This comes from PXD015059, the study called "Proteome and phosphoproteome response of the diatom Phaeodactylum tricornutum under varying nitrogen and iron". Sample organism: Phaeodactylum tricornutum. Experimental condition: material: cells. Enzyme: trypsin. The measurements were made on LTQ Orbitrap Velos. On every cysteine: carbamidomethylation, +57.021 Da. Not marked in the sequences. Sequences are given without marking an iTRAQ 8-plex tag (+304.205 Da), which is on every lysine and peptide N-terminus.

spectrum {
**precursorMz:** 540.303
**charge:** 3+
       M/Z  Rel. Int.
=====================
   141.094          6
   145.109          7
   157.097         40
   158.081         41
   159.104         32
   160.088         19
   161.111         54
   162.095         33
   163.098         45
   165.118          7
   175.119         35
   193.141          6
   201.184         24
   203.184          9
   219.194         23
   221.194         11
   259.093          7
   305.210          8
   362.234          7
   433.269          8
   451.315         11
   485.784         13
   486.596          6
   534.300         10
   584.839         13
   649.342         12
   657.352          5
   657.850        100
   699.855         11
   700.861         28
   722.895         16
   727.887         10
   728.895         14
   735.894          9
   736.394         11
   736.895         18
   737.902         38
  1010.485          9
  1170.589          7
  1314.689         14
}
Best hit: GASESKFER
How sure: likely, 75%
Observed mass: 1617.887 Da
Ion assignments:
mz,ion
175.119,y1
722.895,b8 2+
485.784,y5 2+
584.839,b6 2+
649.342,b4
534.300,precursor-H2O 3+
433.269,b2
305.210,whole tag
362.234,b1